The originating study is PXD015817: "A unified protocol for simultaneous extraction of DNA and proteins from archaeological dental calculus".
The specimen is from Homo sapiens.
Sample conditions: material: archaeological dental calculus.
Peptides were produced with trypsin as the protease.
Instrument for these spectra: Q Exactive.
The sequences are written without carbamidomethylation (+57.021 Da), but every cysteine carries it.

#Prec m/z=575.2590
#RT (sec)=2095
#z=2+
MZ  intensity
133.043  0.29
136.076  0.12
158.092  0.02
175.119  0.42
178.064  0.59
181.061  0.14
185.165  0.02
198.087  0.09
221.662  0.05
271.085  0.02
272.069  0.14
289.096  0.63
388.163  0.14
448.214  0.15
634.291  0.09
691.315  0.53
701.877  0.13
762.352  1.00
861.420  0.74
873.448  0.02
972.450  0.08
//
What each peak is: 175.12 is y1; 448.21 is y4; 634.29 is y5; 691.32 is y6; 762.35 is y7; 861.42 is y8; 289.10 is b2; 388.16 is b3; 158.09 is y1-NH3; 972.45 is y9-NH3; 271.09 is b2-H2O; 272.07 is b2-NH3; 133.04 is a1
Proposed peptides:
#1 CQVAGWGSQ(deam)R | 95%
Mods: deamidation on Q9
Molecular formula: C47H72N16O16S
Monoisotopic mass: 1148.5033 Da
Mass error: +0.1 ppm
Matched intensity: 78%
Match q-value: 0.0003
Protein: Azurocidin (AZU1, P20160)
Residues: 149-158
Protein's organism: Homo sapiens
Neutral mass: 1148.503 Da
Residues whose order the peaks leave open: C1-Q2, G7-Q9